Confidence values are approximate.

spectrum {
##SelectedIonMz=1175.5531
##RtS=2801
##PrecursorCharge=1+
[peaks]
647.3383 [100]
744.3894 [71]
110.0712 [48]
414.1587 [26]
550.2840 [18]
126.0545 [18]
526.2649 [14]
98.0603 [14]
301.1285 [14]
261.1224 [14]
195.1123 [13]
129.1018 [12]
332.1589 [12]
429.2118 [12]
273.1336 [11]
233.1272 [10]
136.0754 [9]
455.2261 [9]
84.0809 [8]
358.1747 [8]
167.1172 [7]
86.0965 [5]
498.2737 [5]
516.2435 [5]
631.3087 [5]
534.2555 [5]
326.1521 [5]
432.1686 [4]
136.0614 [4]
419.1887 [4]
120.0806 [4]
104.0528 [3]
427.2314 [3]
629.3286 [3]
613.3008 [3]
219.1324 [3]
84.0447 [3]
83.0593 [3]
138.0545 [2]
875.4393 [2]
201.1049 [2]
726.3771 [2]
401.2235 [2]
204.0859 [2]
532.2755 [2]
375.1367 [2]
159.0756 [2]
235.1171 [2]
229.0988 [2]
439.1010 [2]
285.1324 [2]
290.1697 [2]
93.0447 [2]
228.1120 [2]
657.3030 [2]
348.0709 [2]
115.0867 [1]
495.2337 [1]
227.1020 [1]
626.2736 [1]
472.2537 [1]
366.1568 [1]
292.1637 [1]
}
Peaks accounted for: 86.0965 immonium L/I, 104.0528 immonium M, 110.0712 immonium H, 136.0754 immonium Y, 159.0756 internal AS, 167.1172 internal PP-CO, 195.1123 internal PP, 201.1049 internal MP-CO, 219.1324 y2, 229.0988 internal MP, 233.1272 internal PY-CO, 261.1224 internal PY, 273.1336 a2, 290.1697 y3, 292.1637 internal PPP, 301.1285 b2, 326.1521 internal MPP, 332.1589 internal PYA, 358.1747 internal PPY, 419.1887 internal PYAS, 429.2118 internal PPYA, 432.1686 b3, 455.2261 internal PPPY, 516.2435 internal PPYAS, 526.2649 internal PPPYA, 532.2755 y5-H2O, 550.2840 y5, 626.2736 b5, 629.3286 y6-H2O, 647.3383 y6, 726.3771 y7-H2O, 744.3894 y7
Sequence: HYMPPPYASL (0.99)
Modified residues: none
Chemical formula: C56H78N12O14S
Calculated monoisotopic mass: 1174.5481 Da
Error: -2.0 ppm
Intensity explained: 74%
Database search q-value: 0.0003
Species: Homo sapiens
Order taken from the database: H1-Y2, P6-Y7, S9-L10

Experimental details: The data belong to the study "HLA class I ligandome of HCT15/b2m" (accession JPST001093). Taxon: Homo sapiens. The peptides were analyzed without enzymatic digestion. The mass spectrometer used for acquisition was Q Exactive.